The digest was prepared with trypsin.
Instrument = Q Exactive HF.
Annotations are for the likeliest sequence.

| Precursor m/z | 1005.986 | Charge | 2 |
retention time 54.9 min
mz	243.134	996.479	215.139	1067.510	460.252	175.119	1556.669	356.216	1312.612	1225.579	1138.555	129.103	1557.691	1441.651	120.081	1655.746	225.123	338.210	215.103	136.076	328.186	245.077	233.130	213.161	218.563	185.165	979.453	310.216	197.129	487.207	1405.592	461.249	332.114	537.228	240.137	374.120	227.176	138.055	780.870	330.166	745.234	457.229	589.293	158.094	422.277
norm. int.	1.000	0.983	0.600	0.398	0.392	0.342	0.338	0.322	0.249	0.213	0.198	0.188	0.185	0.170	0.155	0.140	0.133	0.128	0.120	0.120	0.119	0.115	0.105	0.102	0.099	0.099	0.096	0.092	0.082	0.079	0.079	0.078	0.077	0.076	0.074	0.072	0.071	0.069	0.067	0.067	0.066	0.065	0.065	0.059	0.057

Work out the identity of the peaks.
175.119 y1+, 460.252 y4+, 589.293 y5+, 996.479 y8+, 1067.510 y9+, 1138.555 y10+, 1225.579 y11+, 1312.612 y12+, 1441.651 y13+, 1556.669 y14+, 1655.746 y15+, 243.134 b2+, 356.216 b3+, 158.094 y1-NH3+, 979.453 y8-NH3+, 225.123 b2-H2O+, 338.210 b3-H2O+, 215.139 a2+, 185.165 internal-IV-CO, 213.161 internal-IV, 215.103 internal-VD, 227.176 internal-LI, 245.077 internal-DE, 328.186 internal-IVD, 457.229 internal-IVDE, 120.081 imm(F), 136.076 imm(Y)

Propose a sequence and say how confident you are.
ELIVDESSAAPYFEGVER - confident